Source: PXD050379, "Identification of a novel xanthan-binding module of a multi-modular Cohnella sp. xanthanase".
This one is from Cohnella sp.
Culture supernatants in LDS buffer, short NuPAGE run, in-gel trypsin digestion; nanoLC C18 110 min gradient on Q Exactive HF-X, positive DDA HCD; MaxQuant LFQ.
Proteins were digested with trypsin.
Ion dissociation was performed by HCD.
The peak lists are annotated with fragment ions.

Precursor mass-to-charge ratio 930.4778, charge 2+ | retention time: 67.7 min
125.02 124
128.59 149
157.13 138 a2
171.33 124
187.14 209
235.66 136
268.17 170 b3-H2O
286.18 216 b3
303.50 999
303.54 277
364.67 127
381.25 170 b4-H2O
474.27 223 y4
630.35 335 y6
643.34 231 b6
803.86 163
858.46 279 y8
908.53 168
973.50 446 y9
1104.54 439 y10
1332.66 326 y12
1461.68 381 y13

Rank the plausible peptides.
AITIEDLMDEVGVDAIR
Conf.: 0.99

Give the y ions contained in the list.
y4, y6, y8, y9, y10, y12 and y13.